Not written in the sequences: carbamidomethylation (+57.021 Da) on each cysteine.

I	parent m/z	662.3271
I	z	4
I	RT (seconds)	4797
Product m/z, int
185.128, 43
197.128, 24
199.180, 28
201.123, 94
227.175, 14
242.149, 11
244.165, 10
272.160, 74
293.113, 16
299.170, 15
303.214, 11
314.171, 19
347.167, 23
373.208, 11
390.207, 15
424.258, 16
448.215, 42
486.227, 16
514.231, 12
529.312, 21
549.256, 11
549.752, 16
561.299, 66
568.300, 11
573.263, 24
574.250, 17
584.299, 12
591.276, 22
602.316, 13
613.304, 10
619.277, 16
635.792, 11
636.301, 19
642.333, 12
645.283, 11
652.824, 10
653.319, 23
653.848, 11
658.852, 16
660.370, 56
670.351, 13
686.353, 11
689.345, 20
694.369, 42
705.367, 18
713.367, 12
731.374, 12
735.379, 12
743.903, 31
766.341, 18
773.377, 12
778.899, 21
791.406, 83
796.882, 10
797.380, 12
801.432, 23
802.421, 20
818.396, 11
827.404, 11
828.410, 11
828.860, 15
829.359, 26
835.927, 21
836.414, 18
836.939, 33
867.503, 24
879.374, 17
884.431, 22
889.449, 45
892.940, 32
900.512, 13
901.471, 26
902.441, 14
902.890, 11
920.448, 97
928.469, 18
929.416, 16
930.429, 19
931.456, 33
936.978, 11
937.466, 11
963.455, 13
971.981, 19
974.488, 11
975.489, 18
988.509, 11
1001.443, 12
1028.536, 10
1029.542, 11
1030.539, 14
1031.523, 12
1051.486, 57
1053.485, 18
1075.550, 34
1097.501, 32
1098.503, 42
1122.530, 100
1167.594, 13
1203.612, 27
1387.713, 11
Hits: {"QGLYELSANNFELHVSQGN[+0.9840]HFIK": "very likely", "QGLYELSANNFELHVSQ[+0.9840]GNHFIK": "long shot"}
These differ only in where the modification sits.
Chemical formula: C119H176N32O37; Calculated monoisotopic mass: 2645.2874 Da; Error: -3.1 ppm; Backbone bonds with an ion: 11 of 22; Species: Mus musculus; Measured neutral mass: 2645.279 Da; Stretches of unproven order: Q1-L3, Y4-E5, E12-L13, S16-K23
Marked peaks, assuming the first: 299.170: b3 | 573.263: b5-H2O | 574.250: b5-NH3 | 584.299: y10++ | 591.276: b5 | 642.333: y5-NH3 | 686.353: b6-H2O | 705.367: y12++ | 773.377: b7-H2O | 778.899: y13++ | 791.406: b7 | 827.404: y7-NH3 | 828.410: y7-NH3 isotope | 835.927: y14++ | 884.431: y15-NH3++ | 892.940: y15++ | 928.469: y16++ | 931.456: y8 | 963.455: y17-NH3++ | 971.981: y17++ | 1028.536: y18++ | 1030.539: y9 | 1167.594: y10

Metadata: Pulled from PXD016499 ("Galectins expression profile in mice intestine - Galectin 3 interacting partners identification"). The sample originates from Mus musculus. Sample details: strain: C57BL/6; material: jejunum enterocytes. Protease for the digest: trypsin. Method used for fragmentation: HCD.